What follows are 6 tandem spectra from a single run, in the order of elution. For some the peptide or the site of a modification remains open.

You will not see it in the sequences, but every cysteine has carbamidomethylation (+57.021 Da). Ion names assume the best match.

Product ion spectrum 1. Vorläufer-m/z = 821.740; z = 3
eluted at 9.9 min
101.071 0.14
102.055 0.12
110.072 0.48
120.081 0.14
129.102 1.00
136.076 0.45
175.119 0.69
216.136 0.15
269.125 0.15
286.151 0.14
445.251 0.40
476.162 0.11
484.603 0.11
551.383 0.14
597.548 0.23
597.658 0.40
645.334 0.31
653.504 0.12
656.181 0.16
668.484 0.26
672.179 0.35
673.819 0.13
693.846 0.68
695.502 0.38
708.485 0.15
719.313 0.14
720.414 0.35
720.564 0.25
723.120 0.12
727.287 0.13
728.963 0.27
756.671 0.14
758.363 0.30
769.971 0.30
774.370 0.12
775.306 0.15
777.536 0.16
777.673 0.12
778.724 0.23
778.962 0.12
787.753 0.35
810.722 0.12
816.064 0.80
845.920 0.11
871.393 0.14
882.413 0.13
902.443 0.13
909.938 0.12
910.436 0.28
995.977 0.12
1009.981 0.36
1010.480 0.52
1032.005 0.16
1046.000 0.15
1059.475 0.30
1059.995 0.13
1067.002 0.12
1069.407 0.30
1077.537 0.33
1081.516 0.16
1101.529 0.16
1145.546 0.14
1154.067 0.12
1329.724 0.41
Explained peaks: 101.071 -> Imm-Q, 102.055 -> Imm-E, 136.076 -> Imm-Y, 175.119 -> y1, 216.136 -> b2, 286.151 -> y2-17, 445.251 -> y4, 645.334 -> y6, 693.846 -> y12^2+, 758.363 -> y13^2+, 774.370 -> y7, 816.064 -> prec-17^3+, 871.393 -> y15-17^2+, 902.443 -> y8, 909.938 -> b15^2+, 1009.981 -> b17^2+, 1010.480 -> b17^2+ M+1, 1059.475 -> y18-17^2+, 1077.537 -> b9, 1101.529 -> y10
Ranking:
1. SKLGRYNEEERAQQEAEAAQR (90%)

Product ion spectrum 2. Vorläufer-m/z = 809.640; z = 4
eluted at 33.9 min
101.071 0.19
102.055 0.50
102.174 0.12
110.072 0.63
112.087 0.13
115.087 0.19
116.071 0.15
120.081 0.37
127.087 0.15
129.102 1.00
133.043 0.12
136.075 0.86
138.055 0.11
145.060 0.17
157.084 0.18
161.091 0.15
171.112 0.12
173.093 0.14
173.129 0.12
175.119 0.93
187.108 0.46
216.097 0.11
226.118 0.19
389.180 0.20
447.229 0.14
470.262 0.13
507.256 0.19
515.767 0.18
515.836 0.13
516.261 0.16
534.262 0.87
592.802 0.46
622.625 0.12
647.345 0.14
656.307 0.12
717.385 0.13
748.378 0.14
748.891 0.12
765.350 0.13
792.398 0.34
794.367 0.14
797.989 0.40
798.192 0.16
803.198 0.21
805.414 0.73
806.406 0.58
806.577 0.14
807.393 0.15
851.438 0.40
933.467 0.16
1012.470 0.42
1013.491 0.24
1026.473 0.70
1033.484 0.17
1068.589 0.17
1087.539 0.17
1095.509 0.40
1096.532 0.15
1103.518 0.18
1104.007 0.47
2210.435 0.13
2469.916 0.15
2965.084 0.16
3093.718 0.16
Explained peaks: 101.071 -> Imm-Q, 102.055 -> Imm-E, 110.072 -> Imm-H, 112.087 -> Imm-R-17, 133.043 -> Imm-C(cam), 161.091 -> a2, 175.119 -> y1, 216.097 -> int(SGA), 447.229 -> y5, 507.256 -> y11-17^2+, 515.767 -> y11^2+, 516.261 -> y6-18, 534.262 -> y6, 592.802 -> y13^2+, 647.345 -> y7, 805.414 -> y9, 933.467 -> y10, 1013.491 -> y20^2+, 1026.473 -> b18^2+, 1087.539 -> y12, 1103.518 -> b20^2+
Ranking:
1. TSSCGVVHRPEREALENEPGPQGTLSGAGSR (90%)

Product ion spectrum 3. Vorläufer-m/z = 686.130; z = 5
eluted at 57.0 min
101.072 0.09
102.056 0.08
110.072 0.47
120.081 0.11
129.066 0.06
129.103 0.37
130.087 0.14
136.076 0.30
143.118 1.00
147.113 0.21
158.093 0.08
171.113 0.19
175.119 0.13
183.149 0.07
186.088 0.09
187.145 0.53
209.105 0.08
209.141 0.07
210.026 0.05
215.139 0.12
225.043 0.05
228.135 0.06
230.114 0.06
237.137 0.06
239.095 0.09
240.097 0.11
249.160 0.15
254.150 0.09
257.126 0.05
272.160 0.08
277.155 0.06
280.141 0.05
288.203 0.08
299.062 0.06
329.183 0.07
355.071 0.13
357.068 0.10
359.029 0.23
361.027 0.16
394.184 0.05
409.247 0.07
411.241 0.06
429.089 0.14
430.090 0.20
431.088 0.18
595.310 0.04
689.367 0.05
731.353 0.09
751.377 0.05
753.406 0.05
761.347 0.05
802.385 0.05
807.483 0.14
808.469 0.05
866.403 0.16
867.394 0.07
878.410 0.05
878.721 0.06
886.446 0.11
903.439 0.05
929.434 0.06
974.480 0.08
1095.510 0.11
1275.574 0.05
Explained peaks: 102.056 -> Imm-E, 110.072 -> Imm-H, 129.103 -> y1-18, 130.087 -> y1-17, 136.076 -> Imm-Y, 143.118 -> a2, 147.113 -> y1, 171.113 -> b2, 254.150 -> b3-18, 257.126 -> int(NAA), 272.160 -> b3, 280.141 -> int(AAH), 329.183 -> int(TIN), 394.184 -> int(NAAH), 409.247 -> y3, 595.310 -> y5, 886.446 -> y8
Ranking:
1. GITINAAHVEYSTAARHYAHTDCPGHADYVK via the M+1 peak (60%)
2. something else (40%)

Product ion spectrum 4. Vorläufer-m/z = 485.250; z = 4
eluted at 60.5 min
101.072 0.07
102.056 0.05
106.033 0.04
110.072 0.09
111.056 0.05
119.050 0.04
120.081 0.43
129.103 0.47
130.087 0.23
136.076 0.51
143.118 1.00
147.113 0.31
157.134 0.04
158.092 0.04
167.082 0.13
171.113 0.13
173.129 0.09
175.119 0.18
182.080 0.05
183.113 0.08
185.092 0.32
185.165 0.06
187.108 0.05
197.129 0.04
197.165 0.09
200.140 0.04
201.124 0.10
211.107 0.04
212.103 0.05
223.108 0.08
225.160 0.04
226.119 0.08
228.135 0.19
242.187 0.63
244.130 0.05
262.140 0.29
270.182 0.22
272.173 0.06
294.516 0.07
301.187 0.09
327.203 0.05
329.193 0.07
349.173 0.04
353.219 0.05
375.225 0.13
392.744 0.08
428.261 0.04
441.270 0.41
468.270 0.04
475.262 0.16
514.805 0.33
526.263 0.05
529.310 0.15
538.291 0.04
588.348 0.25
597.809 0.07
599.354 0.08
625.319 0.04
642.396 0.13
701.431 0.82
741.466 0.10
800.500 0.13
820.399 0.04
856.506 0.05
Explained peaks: 101.072 -> Imm-Q, 129.103 -> a1, 130.087 -> y1-17, 136.076 -> Imm-Y, 147.113 -> y1, 244.130 -> y2-18, 262.140 -> y2, 375.225 -> y3, 428.261 -> int(RLAS), 538.291 -> y4, 597.809 -> y10^2+, 625.319 -> y5
Ranking:
1. (+43.01)-LTMQNLNDRLASYLDK (70%)
2. (+43.01)-ITMQNLNDRLASYLDK (20%)
Leucine and isoleucine cannot be told apart here.

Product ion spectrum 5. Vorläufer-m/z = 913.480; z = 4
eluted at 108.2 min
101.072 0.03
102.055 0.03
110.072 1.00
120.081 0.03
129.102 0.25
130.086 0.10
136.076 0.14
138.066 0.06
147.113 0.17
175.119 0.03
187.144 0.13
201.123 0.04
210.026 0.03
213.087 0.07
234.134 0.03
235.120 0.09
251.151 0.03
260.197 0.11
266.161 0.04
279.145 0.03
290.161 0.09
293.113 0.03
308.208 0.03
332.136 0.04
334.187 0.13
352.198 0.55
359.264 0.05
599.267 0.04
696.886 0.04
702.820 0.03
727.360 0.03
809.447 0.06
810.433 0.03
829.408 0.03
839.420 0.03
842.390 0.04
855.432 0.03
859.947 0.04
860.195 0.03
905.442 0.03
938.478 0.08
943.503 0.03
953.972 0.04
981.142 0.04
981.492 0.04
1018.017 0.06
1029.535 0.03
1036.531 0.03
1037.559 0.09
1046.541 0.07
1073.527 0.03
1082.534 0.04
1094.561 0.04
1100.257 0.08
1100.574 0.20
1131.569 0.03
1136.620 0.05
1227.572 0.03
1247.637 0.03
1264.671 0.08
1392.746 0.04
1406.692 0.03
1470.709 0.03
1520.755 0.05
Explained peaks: 101.072 -> Imm-Q, 102.055 -> Imm-E, 110.072 -> Imm-H, 129.102 -> y1-18, 130.086 -> y1-17, 136.076 -> Imm-Y, 147.113 -> y1, 187.144 -> a2, 213.087 -> int(PD), 235.120 -> int(HP), 251.151 -> int(LH), 260.197 -> y2, 266.161 -> int(HK), 293.113 -> int(YE), 334.187 -> b3-18, 352.198 -> b3, 359.264 -> y3, 599.267 -> int(PDLGTD), 696.886 -> y12^2+, 809.447 -> y7, 938.478 -> y8, 1029.535 -> y26^3+, 1037.559 -> y9, 1100.257 -> y28^3+, 1100.574 -> y18^2+, 1136.620 -> y10, 1247.637 -> y11-17, 1264.671 -> y11, 1392.746 -> y12
Ranking:
1. TLHPDLGTDKDKEQWKEVHKQVVESAYEVIK via the M+1 peak (90%)

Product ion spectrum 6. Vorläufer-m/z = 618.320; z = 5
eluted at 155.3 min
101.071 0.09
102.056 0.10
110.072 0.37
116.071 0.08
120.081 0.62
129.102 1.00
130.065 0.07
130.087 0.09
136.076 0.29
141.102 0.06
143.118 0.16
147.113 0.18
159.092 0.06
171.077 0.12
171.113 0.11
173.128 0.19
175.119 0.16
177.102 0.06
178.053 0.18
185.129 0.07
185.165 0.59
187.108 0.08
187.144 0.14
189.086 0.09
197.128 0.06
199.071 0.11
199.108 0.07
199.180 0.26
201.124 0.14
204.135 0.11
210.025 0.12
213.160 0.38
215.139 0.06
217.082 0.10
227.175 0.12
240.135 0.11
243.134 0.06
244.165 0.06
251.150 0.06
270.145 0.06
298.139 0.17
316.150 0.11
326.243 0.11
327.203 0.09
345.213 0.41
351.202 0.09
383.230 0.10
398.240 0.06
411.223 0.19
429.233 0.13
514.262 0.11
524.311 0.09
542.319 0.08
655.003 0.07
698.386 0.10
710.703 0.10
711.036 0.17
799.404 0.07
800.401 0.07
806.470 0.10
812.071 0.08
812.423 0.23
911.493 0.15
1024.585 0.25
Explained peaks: 101.071 -> Imm-Q, 102.056 -> a1, 110.072 -> Imm-H, 116.071 -> y2-17^2+, 120.081 -> Imm-F, 129.102 -> y1-18, 130.087 -> y1-17, 147.113 -> y1, 189.086 -> a2, 199.071 -> b2-18, 217.082 -> b2, 298.139 -> b3-18, 316.150 -> b3, 326.243 -> int(VLI), 327.203 -> y3-18, 345.213 -> y3, 411.223 -> b4-18, 429.233 -> b4, 524.311 -> b5-18, 542.319 -> b5, 698.386 -> y12^2+, 710.703 -> y19^3+, 711.036 -> y19^3+ M+1, 806.470 -> y7
Ranking:
1. ESVLIISTDPAHNISDAFDQKFSKVPTK (90%)

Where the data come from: Organism(s): Homo sapiens. Cytoplasmic protein fraction of PBMCs, tryptic digestion, shotgun LC-MS/MS on a Q Exactive. The peptides result from digestion with trypsin. Method used for fragmentation: HCD.